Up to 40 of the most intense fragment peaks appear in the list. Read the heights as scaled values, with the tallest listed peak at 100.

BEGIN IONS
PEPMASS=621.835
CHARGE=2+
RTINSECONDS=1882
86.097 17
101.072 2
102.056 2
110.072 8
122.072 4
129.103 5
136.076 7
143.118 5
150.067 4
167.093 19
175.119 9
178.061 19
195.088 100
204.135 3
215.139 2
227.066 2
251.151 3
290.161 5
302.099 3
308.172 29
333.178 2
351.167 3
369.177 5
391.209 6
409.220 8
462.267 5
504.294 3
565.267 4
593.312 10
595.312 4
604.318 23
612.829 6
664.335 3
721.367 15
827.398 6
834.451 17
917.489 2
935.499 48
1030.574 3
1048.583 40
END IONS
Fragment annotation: 86.097 = imm. L/I; 101.072 = imm. Q; 110.072 = imm. H; 167.093 = a2; 175.119 = y1; 195.088 = b2; 215.139 = int LT; 251.151 = int HL; 290.161 = b3-H2O; 308.172 = b3; 391.209 = b7²⁺; 409.220 = b4; 462.267 = y4; 504.294 = b5-H2O; 593.312 = y5; 612.829 = prec-H2O²⁺; 721.367 = y6; 834.451 = y7; 917.489 = y8-H2O; 935.499 = y8; 1030.574 = y9-H2O; 1048.583 = y9
Putative peptide: GHLTLQMSSLR (confident)
PTMs: none
Monoisotopic mass: 1241.6550 Da
Intensity explained: 78%
Bond coverage: 7 of 10
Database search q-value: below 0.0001
Protein: Phenylalanine--tRNA ligase alpha subunit (pheS, Q7N3Q0)
Neutral mass: 1241.655 Da
Stretches of unproven order: G1-H2, S8-L10
Apparently also in the isolation window: EDGIYVTMEGK, charge 2, m/z 621.29; its peaks: 204.135 = y2; 302.099 = b3; 333.178 = y3; 565.267 = y5; 664.335 = y6; 827.398 = y7

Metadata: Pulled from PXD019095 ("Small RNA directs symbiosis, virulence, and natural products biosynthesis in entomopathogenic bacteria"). The biological source of the sample is Photorhabdus laumondii. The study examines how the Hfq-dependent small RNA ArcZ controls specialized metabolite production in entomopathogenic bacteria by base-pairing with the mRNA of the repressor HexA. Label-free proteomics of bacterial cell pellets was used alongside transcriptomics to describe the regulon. Protease used: trypsin. The experiment used Q Exactive as its mass spectrometer.